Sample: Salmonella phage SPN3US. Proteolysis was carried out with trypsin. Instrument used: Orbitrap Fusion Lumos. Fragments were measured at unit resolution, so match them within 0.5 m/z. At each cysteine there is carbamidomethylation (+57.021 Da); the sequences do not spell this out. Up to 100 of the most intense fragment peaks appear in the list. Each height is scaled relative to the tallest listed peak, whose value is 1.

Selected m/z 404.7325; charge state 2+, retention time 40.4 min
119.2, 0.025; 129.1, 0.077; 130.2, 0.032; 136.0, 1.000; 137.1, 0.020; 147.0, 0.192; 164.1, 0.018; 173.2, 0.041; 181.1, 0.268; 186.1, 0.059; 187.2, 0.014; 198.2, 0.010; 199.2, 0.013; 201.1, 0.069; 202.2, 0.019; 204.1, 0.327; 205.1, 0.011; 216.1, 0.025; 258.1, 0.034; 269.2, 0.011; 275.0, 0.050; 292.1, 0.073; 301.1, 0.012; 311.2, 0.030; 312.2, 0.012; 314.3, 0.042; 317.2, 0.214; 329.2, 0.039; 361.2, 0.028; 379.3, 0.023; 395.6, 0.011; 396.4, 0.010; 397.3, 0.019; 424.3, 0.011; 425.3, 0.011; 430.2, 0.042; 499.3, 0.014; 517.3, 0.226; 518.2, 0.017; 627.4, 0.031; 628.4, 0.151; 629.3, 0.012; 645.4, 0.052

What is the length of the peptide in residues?
Its length is 7 residues.

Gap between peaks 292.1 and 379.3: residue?
Between the peaks lies a gap of 87.2, matching serine (S), for which the residue mass is 87.0.

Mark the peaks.
204.1 → y(2)
517.3 → y(5)
317.2 → y(3)
147.0 → y(1)
628.4 → y(6)-NH3
129.1 → y(1)-H2O
292.1 → b(2)
186.1 → y(2)-H2O
275.0 → b(2)-NH3
430.2 → y(4)
627.4 → y(6)-H2O
361.2 → b(3)-H2O
379.3 → b(3)
518.2 → y(5) isotope
629.3 → y(6)-NH3 isotope

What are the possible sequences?
#1 YQSLIGK (prob. 99%)

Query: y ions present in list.
y1, y2, y3, y4 and y5.